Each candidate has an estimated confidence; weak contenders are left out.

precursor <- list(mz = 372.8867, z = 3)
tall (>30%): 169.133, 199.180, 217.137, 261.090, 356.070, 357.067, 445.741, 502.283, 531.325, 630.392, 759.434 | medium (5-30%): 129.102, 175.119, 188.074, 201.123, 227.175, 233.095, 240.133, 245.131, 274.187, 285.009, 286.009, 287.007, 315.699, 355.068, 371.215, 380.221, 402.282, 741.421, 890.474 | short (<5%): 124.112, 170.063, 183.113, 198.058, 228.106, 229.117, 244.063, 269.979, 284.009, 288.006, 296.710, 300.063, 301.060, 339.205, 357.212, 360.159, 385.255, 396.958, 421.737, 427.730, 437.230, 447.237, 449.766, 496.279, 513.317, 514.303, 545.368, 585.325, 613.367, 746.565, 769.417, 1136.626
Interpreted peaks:
mz,ion
175.119,y1
274.187,y2
402.282,y3
531.325,y4
630.392,y5
315.699,y5²⁺
759.434,y6
380.221,y6²⁺
890.474,y7
445.741,y7²⁺
502.283,y8²⁺
227.175,b2
385.255,y3-NH3
513.317,y4-H2O
514.303,y4-NH3
613.367,y5-NH3
741.421,y6-H2O
371.215,y6-H2O²⁺
437.230,y7-NH3²⁺
199.180,a2
201.123,internal EV-CO
217.137,internal LM-CO
229.117,internal EV
233.095,internal ME-CO
245.131,internal LM
261.090,internal ME
339.205,internal VEK-H2O
357.212,internal VEK
360.159,internal MEV
Top candidate: ILMEVEKVR (almost certain, 99%)
Modifications: none
Monoisotopic mass: 1115.6373 Da
Mass error: +0.9 ppm
Explained intensity: 71%
Protein's organism: Homo sapiens

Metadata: Material from Homo sapiens was analysed. The digest was prepared with trypsin. Dissociation method: HCD.